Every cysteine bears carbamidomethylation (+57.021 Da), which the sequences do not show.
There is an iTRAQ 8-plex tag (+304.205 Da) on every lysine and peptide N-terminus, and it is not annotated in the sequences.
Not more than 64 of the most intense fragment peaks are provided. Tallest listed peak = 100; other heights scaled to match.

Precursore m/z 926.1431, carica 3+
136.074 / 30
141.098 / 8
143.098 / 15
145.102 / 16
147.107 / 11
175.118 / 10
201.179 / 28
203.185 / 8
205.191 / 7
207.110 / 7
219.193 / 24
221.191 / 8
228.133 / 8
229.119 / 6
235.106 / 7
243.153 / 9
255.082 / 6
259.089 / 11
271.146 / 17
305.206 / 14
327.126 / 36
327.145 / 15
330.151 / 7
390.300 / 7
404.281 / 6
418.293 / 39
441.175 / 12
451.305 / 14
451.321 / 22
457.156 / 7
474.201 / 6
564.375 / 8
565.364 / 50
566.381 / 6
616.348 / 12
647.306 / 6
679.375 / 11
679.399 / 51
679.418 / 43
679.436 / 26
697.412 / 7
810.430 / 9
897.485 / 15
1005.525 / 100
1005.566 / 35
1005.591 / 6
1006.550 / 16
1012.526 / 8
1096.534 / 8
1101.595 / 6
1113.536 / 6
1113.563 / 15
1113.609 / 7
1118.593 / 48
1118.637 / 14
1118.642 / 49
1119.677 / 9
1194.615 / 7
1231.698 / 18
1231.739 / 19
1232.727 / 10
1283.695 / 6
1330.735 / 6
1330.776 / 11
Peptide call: LFNPNDLLVYAVTDSNMNK
Posterior probability: 0.99
PTMs: only the fixed ones; Formula: C110[13C]14H198N30[15N]2O37S; Share of listed intensity explained: 45%; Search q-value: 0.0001; Measured neutral mass: 2775.407 Da; Residues whose order the peaks leave open: P4-D6, Y10-V12, T13-D14, N16-N18
Peak annotations: imm Y 136.074 | int. YA-CO 207.110 | int. DL 229.119 | int. YA 235.106 | a1 390.300 | b1 418.293 | int. NPND 441.175 | y1 451.321 | b2 565.364 | y3-NH3 679.375 | b3 679.399 | y4 810.430 | y5 897.485 | b6 1005.525 | y7-NH3 1096.534 | b7-NH3 1101.595 | y7 1113.563 | b7 1118.593 | y8-H2O 1194.615 | b8 1231.698 | b9 1330.776

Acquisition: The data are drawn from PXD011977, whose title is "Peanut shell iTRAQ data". Species: Arachis hypogaea. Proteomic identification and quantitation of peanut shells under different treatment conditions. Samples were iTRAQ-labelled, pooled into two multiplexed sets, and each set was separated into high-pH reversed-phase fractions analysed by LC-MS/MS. Recorded for this sample: run type: fraction series; material: shell; extract: high-pH reversed-phase peptide fraction; itraq channels: mixed treatment conditions. Enzyme used for proteolysis: trypsin. The data come from TripleTOF 5600.